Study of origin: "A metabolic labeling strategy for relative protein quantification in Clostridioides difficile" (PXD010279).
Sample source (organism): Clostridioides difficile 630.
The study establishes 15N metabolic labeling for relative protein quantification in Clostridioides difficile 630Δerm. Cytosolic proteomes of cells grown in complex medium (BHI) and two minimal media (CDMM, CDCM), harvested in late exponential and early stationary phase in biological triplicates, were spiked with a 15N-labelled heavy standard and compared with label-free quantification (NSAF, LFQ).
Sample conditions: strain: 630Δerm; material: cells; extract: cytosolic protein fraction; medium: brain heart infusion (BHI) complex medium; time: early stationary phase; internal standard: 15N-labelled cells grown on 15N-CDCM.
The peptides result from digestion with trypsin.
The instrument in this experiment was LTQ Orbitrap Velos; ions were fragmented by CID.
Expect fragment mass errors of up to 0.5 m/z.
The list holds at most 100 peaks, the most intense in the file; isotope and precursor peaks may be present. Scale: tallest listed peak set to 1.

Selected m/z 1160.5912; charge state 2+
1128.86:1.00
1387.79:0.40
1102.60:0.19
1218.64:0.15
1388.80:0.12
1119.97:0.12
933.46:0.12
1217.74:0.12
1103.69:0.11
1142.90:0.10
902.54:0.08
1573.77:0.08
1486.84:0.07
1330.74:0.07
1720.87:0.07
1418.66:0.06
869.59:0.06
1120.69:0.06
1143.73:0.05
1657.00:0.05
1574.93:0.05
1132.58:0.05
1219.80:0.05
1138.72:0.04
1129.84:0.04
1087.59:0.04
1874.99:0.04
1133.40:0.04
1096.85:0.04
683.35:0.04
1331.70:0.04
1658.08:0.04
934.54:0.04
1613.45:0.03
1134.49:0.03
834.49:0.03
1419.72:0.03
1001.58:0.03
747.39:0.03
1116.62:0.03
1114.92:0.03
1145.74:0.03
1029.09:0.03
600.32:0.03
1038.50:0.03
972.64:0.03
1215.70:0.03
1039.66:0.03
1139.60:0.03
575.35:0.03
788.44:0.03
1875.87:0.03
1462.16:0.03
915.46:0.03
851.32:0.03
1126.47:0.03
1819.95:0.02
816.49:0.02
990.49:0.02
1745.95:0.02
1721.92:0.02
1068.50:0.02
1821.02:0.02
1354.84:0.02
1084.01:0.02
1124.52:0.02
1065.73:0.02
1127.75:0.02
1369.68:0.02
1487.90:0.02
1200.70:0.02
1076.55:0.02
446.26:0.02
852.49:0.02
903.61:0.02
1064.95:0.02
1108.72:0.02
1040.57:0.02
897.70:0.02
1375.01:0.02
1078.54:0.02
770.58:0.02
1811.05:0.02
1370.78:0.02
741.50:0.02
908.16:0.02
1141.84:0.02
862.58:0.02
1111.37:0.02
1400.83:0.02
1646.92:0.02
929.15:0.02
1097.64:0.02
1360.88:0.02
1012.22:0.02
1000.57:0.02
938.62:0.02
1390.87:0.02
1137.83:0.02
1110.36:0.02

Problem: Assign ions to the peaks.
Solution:
446.26 → y4
575.35 → y5 +E
788.44 → y7 +NV
902.54 → y8 +N
1001.58 → y9 +V
1102.60 → y10 +T
1217.74 → y11 +D
1330.74 → y12 +L
1387.79 → y13 +G
1486.84 → y14 +V
1720.87 → y16 +M[Oxidation]S
1819.95 → y17 +V
600.32 → b5
747.39 → b6 +M[Oxidation]
834.49 → b7 +S
933.46 → b8 +V
990.49 → b9 +G
1218.64 → b11 +LD
1418.66 → b13 +TV
1745.95 → b16 +NNV
1874.99 → b17 +E
1369.68 → y13-H2O
816.49 → b7-H2O
915.46 → b8-H2O
903.61 → y8 13C
934.54 → b8 13C
1103.69 → y10 13C
1219.80 → b11 13C
1331.70 → y12 13C
1388.80 → y13 13C
1419.72 → b13 13C
1487.90 → y14 13C
1721.92 → y16 13C
1821.02 → y17 13C
1875.87 → b17 13C

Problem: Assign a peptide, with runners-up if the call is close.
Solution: {"KENEVM[Oxidation]SVGLDTVNNVESLVK": "99%"}

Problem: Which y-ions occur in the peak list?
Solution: y4, y5, y7, y8, y9, y10, y11, y12, y13, y14, y16 and y17.

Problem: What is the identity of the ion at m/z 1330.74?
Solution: The m/z 1330.74 peak is y12, meaning the last 12 residues (LDTVNNVESLVK), charge 1+.